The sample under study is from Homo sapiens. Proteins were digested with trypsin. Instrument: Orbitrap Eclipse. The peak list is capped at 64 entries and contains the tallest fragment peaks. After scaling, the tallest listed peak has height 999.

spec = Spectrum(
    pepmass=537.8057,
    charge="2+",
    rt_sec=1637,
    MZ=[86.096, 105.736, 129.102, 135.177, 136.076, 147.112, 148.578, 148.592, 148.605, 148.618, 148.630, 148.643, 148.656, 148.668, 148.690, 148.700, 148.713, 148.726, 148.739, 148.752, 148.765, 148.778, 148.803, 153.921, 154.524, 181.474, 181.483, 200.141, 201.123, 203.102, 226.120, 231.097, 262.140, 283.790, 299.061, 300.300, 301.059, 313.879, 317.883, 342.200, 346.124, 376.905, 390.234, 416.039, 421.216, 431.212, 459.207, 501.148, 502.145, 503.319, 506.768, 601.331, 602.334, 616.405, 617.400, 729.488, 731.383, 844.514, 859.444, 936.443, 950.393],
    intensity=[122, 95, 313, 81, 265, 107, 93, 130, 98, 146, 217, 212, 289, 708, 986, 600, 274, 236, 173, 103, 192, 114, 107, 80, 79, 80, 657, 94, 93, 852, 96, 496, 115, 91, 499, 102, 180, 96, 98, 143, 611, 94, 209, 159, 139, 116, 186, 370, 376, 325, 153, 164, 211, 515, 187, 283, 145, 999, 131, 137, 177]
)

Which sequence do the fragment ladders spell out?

The precursor appears at m/z 537.8057 with charge 2+; its neutral mass is 1073.597 Da.

y fragments, read from the C-terminus, starting with one water and one proton (19.018):
y1 147.112: +128.094 = K
y2 262.140: +115.028 = D
y3 390.234: +128.094 = K
y4 503.319: +113.085 = L/I
y5 616.405: +113.086 = L/I
y6 729.488: +113.083 = L/I
y7 844.514: +115.026 = D
Last y ion to MH+: 230.09 = a gap that may be E + T, or M + V (this step gives no order)

b ions: N-terminus first, starting mass one proton (1.007):
b2 231.097: +230.090 = a gap that may be E + T, or M + V (this step gives no order)
b3 346.124: +115.027 = D
b4 459.207: +113.083 = L/I

From these steps alone: <230.090>DLLLKDK. L = Leu or Ile.

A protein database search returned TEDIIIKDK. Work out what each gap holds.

- TE: calculated 230.090, observed 230.090
Calculated mass 1073.597 Da; observed 1073.597 Da.

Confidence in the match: 0.99
Ion assignments: 86.096 [imm. L/I] | 129.102 [y1-H2O] | 147.112 [y1] | 203.102 [a2] | 231.097 [b2] | 262.140 [y2] | 342.200 [internal DII] | 346.124 [b3] | 390.234 [y3] | 431.212 [a4] | 459.207 [b4] | 503.319 [y4] | 616.405 [y5] | 729.488 [y6] | 844.514 [y7]